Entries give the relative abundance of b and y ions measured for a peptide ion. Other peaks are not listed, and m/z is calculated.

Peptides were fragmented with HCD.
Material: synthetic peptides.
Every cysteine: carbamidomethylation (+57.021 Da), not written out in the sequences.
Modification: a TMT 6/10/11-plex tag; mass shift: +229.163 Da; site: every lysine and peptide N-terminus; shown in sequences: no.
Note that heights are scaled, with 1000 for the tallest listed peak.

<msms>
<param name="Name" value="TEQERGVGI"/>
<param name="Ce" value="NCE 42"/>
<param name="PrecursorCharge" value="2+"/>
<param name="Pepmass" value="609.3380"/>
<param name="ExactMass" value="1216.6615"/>
<productMz>132.102 189.123 288.192 331.218 345.213 437.235 460.260 465.746 501.314 515.280 543.791 588.319 630.357 717.362 758.416 887.458</productMz>
<relInt>277 759 60 530 24 843 940 265 626 120 337 1000 169 879 458 313</relInt>
<ion>"y1" "y2" "y3" "b1" "y4" "b5(2+)" "b2" "b6(2+)" "y5" "b7(2+)" "b8(2+)" "b3" "y6" "b4" "y7" "y8"</ion>
</msms>

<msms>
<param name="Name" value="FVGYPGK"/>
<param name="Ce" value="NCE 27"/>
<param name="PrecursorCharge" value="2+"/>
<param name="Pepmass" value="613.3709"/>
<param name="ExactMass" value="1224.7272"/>
<productMz>376.276 377.239 433.297 476.307 530.350 533.328 693.413 696.392 750.435 849.503</productMz>
<relInt>70 450 40 420 1000 210 140 610 440 310</relInt>
<ion>"y1" "b1" "y2" "b2" "y3" "b3" "y4" "b4" "y5" "y6"</ion>
</msms>

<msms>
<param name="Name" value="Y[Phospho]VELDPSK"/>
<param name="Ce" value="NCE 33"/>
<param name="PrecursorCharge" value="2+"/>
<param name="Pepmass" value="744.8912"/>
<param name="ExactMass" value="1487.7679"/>
<productMz>376.276 463.308 473.200 560.361 572.268 675.387 701.311 788.472 814.395 917.514 929.422 1016.583</productMz>
<relInt>70 20 100 1000 50 60 90 40 60 30 690 40</relInt>
<ion>"y1" "y2" "b1" "y3" "b2" "y4" "b3" "y5" "b4" "y6" "b5" "y7"</ion>
</msms>

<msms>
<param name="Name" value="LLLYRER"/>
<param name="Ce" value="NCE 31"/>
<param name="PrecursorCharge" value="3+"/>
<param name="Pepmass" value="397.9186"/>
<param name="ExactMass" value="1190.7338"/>
<productMz>175.119 230.635 304.162 312.167 343.254 368.709 425.251 444.797 456.338 460.263 509.318 569.422 623.326 732.486 736.410 849.494</productMz>
<relInt>650 30 190 40 550 60 240 210 1000 30 260 430 70 50 50 40</relInt>
<ion>"y1" "y3(2+)" "y2" "y4(2+)" "b1" "y5(2+)" "y6(2+)" "b5(2+)" "b2" "y3" "b6(2+)" "b3" "y4" "b4" "y5" "y6"</ion>
</msms>

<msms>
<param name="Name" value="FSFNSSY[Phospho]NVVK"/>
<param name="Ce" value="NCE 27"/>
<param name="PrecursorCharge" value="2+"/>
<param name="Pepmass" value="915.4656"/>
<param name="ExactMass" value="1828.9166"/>
<productMz>376.276 377.239 464.271 475.344 574.413 611.339 688.456 725.382 812.414 899.446 931.485 1018.517 1105.549 1219.592 1256.519 1355.587 1366.661 1453.693 1454.656</productMz>
<relInt>1000 370 220 320 60 160 60 180 110 60 50 70 110 60 40 80 40 90 250</relInt>
<ion>"y1" "b1" "b2" "y2" "y3" "b3" "y4" "b4" "b5" "b6" "y5" "y6" "y7" "y8" "b8" "b9" "y9" "y10" "b10"</ion>
</msms>

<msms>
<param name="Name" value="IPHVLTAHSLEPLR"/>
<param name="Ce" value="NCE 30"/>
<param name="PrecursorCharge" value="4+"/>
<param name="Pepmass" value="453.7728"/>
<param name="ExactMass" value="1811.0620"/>
<productMz>175.119 289.187 338.721 343.254 366.892 385.256 395.263 395.903 426.240 433.598 440.307 445.787 476.612 481.305 512.283 514.298 549.835 568.825 577.366 593.351 618.359 627.382 714.414 851.473 922.510 961.603</productMz>
<relInt>148 1000 284 534 295 636 114 216 250 34 330 159 57 102 114 330 102 250 568 45 170 307 455 68 45 68</relInt>
<ion>"y1" "b3(2+)" "b4(2+)" "b1" "b8(3+)" "y3" "b5(2+)" "b9(3+)" "y7(2+)" "b10(3+)" "b2" "b6(2+)" "b11(3+)" "b7(2+)" "y9(2+)" "y4" "b8(2+)" "y10(2+)" "b3" "b9(2+)" "y11(2+)" "y5" "y6" "y7" "y8" "b7"</ion>
</msms>

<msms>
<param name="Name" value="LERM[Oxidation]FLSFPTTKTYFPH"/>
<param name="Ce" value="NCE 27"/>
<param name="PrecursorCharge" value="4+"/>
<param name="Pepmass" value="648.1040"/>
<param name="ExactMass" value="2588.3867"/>
<productMz>156.077 253.130 642.702 676.385 730.739 779.762</productMz>
<relInt>200 800 100 200 400 1000</relInt>
<ion>"y1" "y2" "b12(3+)" "b13(3+)" "b14(3+)" "b15(3+)"</ion>
</msms>

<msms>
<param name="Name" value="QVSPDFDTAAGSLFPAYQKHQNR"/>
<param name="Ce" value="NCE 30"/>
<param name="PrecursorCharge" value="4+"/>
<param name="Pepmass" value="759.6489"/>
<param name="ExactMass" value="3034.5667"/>
<productMz>120.081 457.297 544.329 685.878 756.409 815.954 859.470 887.981 903.477 923.500 959.018 1009.542 1018.504</productMz>
<relInt>200 133 400 533 400 267 267 1000 133 867 267 133 200</relInt>
<ion>"imm. F" "b2" "b3" "y9(2+)" "b5" "y11(2+)" "y12(2+)" "y13(2+)" "b6" "y14(2+)" "y15(2+)" "y16(2+)" "b7"</ion>
</msms>

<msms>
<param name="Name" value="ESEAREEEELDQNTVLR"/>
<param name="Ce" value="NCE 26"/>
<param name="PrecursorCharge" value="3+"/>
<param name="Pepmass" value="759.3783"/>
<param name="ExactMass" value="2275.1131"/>
<productMz>175.119 288.203 359.213 387.271 401.716 446.245 466.238 488.319 530.759 575.287 595.280 602.362 646.325 659.802 716.344 730.421 737.855 773.857 837.886 845.448 851.424 894.908 915.945 945.432 958.532 959.461 994.966 1051.508 1060.511 1087.574 1216.617 1318.596 1345.659 1474.702 1546.707</productMz>
<relInt>540 100 140 70 110 90 70 80 170 440 200 100 210 360 200 740 40 1000 280 260 390 280 30 140 200 210 70 150 550 210 150 30 90 70 30</relInt>
<ion>"y1" "y2" "b1" "y3" "b5(2+)" "b2" "b6(2+)" "y4" "b7(2+)" "b3" "b8(2+)" "y5" "b4" "b9(2+)" "b10(2+)" "y6" "y12(2+)" "b11(2+)" "b12(2+)" "y7" "y14(2+)" "b13(2+)" "y15(2+)" "b14(2+)" "y8" "y16(2+)" "b15(2+)" "b16(2+)" "b7" "y9" "y10" "b9" "y11" "y12" "b11"</ion>
</msms>